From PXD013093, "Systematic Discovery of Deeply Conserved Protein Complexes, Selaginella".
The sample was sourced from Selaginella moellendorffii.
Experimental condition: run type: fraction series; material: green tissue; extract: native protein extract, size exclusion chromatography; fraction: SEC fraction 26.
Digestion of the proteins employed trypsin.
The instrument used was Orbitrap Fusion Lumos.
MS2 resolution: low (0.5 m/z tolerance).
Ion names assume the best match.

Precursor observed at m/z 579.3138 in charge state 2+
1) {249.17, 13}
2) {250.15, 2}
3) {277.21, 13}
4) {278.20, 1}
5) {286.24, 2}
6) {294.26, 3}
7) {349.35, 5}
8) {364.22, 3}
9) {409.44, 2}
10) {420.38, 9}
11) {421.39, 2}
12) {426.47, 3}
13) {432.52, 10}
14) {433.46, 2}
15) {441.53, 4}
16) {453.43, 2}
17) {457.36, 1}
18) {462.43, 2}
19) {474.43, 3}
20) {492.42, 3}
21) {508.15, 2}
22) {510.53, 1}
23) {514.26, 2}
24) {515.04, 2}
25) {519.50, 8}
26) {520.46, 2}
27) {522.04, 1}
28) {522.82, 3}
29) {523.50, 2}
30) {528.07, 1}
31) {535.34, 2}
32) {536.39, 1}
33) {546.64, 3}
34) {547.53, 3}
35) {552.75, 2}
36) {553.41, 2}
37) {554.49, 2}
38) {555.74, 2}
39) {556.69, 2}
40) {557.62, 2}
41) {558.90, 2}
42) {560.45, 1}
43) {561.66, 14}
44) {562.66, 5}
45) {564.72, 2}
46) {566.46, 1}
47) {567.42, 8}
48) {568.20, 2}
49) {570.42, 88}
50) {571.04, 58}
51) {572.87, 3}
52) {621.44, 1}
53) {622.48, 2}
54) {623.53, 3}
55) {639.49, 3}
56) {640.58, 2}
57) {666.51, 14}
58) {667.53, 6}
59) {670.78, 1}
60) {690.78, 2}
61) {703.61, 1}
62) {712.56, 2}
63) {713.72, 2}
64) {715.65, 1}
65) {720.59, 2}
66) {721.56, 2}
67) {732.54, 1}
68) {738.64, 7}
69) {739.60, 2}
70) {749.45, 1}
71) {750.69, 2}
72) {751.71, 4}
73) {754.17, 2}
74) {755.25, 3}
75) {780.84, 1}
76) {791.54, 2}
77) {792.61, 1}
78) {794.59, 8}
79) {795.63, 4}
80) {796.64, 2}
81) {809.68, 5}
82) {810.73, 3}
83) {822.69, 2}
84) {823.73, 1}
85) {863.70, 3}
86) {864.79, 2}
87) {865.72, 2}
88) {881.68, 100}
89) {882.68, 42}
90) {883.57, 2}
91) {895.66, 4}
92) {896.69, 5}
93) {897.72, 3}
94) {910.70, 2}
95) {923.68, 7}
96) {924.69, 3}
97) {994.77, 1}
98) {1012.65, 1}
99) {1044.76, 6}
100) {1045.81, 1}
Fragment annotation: a2 249.17 | b2 277.21 | y3 349.35 | y4 420.38 | y4 M+1 421.39 | y8-H2O++ 432.52 | y8++ 441.53 | b4-H2O 474.43 | b4 492.42 | y5 519.50 | y5 M+1 520.46 | prec-H2O++ 570.42 | b5 639.49 | y6 666.51 | y6 M+1 667.53 | b6 738.64 | b6 M+1 739.60 | y7 794.59 | y7 M+1 795.63 | b7 809.68 | b7 M+1 810.73 | y8-H2O 863.70 | y8-H2O M+1 864.79 | y8 881.68 | y8 M+1 882.68 | y9 1044.76 | y9 M+1 1045.81
Shortlist:
1) LYSQFVATTK, 99%
Mods: none
Elemental formula: C54H84N12O16
Precursor mass error: +0.2 ppm
Protein match: Bet v I/Major latex protein domain-containing protein (SELMODRAFT_18100, D8T4D4)
Taxon: Selaginella moellendorffii
Observed mass: 1156.613 Da